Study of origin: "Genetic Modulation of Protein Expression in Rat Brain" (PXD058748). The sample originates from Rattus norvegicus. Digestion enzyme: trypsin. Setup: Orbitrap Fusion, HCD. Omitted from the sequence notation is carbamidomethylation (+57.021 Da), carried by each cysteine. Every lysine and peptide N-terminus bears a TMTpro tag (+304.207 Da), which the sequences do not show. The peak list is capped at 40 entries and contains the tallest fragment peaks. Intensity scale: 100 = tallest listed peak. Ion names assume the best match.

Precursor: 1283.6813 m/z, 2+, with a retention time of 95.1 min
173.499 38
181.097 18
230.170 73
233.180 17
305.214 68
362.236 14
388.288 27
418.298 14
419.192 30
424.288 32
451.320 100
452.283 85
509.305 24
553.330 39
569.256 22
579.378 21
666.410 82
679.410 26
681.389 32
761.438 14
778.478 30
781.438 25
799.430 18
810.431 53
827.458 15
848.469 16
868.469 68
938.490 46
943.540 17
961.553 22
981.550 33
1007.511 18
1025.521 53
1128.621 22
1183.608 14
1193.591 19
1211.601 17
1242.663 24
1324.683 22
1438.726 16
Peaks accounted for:
- 305.214: whole tag
- 424.288: a1
- 451.320: y1
- 452.283: b1
- 553.330: b2
- 579.378: y2
- 666.410: y3
- 681.389: b3
- 781.438: y4
- 810.431: b4
- 868.469: y5
- 938.490: b5
- 981.550: y6
- 1007.511: y14^2
- 1025.521: b6
- 1128.621: y7
- 1183.608: a7
- 1193.591: b7-H2O
- 1211.601: b7
- 1242.663: y8
- 1324.683: b8
- 1438.726: b9
Best candidate: FTQEQSWLNFISDSQK [0.90]
Chemical formula: C104[13C]14H178N24[15N]4O35
Mass error: +4.7 ppm
Cleavages seen: 15 of 15
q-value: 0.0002
Taxon: Rattus norvegicus
Neutral mass: 2565.348 Da
Order taken from the database: none